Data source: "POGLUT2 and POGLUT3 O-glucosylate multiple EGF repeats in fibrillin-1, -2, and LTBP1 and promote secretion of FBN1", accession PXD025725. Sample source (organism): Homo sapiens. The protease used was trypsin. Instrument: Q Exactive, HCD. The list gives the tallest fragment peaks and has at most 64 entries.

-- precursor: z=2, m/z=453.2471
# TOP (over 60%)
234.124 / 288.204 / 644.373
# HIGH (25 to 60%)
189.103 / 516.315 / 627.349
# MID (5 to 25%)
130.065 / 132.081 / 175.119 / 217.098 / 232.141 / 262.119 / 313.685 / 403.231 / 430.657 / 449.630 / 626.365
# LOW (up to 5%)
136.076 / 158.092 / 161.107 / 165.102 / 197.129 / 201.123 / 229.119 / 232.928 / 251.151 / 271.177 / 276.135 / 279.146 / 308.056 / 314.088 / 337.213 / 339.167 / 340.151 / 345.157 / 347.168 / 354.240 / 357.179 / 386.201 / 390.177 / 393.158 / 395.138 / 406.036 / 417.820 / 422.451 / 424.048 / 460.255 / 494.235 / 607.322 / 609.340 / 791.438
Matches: {"[+57.0215]-GFQLDLR": "85%", "something unlisted": "15%"}
Chemical formula: C40H64N12O12; Mass error: +3.3 ppm; Explained intensity: 75%; Cleavages seen: 6 of 6; Taxon: Homo sapiens
Fragment assignments:
ion	m/z
y1-NH3+	158.092
y1+	175.119
internal LD-CO	201.123
internal LD	229.119
a2+	234.124
b2+	262.119
y2-NH3+	271.177
internal FQ	276.135
y2+	288.204
y5-H2O++	313.685
internal QLD	357.179
y3-NH3+	386.201
b3+	390.177
y3+	403.231
y4+	516.315
y5-H2O+	626.365
y5-NH3+	627.349
y5+	644.373
y6+	791.438